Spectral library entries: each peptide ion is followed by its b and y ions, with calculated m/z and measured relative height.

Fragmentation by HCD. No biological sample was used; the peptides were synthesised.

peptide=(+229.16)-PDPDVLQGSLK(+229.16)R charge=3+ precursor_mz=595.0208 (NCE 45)
175.12 57 y(1)
327.22 2 b(1)
395.26 2 y(5) 2+
442.25 100 b(2)
459.29 4 y(6) 2+
515.83 5 y(7) 2+
532.38 3 y(2)
539.30 2 b(3)
565.37 17 y(8) 2+
622.88 4 y(9) 2+
654.33 100 b(4)
671.41 25 y(10) 2+
753.40 22 b(5)
789.51 16 y(5)
866.48 7 b(6)
917.57 12 y(6)
1030.66 15 y(7)
1129.73 8 y(8)
1244.75 3 y(9)
1341.81 11 y(10)

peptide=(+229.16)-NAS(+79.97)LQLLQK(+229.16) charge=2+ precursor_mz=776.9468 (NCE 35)
344.21 90 b(1)
376.28 100 y(1)
415.25 60 b(2)
486.33 7 y(6) 2+
504.33 76 y(2)
582.25 2 b(3)
617.42 65 y(3)
730.50 45 y(4)
823.39 11 b(5)
858.56 22 y(5)
936.48 6 b(6)
971.65 22 y(6)
1049.56 4 b(7)
1138.64 2 y(7)
1177.62 2 b(8)

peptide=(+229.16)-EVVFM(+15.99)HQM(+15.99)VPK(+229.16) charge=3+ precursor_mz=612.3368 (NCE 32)
237.17 5 y(2) 2+
359.21 4 b(1)
376.28 13 y(1)
424.25 3 y(5) 2+
458.28 7 b(2)
473.33 100 y(2)
492.78 9 y(6) 2+
494.76 8 b(6) 2+
557.35 11 b(3)
558.79 23 b(7) 2+
566.30 1 y(7) 2+
572.40 15 y(3)
632.31 18 b(8) 2+
681.84 7 b(9) 2+
704.42 16 b(4)
719.43 16 y(4)
851.45 17 b(5)
988.51 5 b(6)

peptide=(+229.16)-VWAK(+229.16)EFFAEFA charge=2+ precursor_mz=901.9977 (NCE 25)
237.12 5 y(2)
329.24 26 b(1)
515.32 5 b(2)
536.83 11 b(5) 2+
584.27 2 y(5)
586.36 3 b(3)
610.37 16 b(6) 2+
683.90 24 b(7) 2+
719.42 33 b(8) 2+
783.94 100 b(9) 2+
857.47 57 b(10) 2+
943.61 3 b(4)
1072.66 2 b(5)
1217.64 2 y(8)
1219.72 2 b(6)
1288.68 2 y(9)
1474.76 4 y(10)

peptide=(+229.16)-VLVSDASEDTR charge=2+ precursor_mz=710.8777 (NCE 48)
175.12 31 y(1)
276.17 100 y(2)
329.24 45 b(1)
391.19 3 y(3)
442.32 31 b(2)
541.39 9 b(3)
607.27 1 y(5)
628.42 3 b(4)
678.31 9 y(6)
743.45 14 b(5)
814.49 2 b(6)
880.36 2 y(8)

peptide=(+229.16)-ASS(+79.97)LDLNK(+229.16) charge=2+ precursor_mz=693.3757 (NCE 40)
301.21 37 b(1)
376.28 100 y(1)
388.24 18 b(2)
490.32 16 y(2)
603.40 40 y(3)
718.43 12 y(4)
831.51 7 y(5)

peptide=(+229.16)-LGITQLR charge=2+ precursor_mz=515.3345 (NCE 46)
175.12 100 y(1)
288.20 14 y(2)
343.25 29 b(1)
400.28 99 b(2)
416.26 9 y(3)
513.36 74 b(3)
517.31 10 y(4)
614.41 37 b(4)
630.39 4 y(5)
687.41 26 y(6)
742.47 14 b(5)

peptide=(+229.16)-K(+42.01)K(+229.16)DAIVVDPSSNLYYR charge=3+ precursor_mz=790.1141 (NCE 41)
175.12 22 y(1)
338.18 5 y(2)
379.27 3 b(2) 2+
400.28 12 b(1)
436.78 100 b(3) 2+
472.30 49 b(4) 2+
500.25 2 y(8) 2+
501.25 4 y(3)
528.84 32 b(5) 2+
578.38 17 b(6) 2+
614.33 3 y(4)
627.91 4 b(7) 2+
685.43 19 b(8) 2+
728.37 2 y(5)
815.40 3 y(6)
872.56 9 b(3)
943.60 4 b(4)
999.49 56 y(8)
1056.68 2 b(5)
1114.52 1 y(9)
1155.75 2 b(6)
1312.65 1 y(11)
1369.85 1 b(8)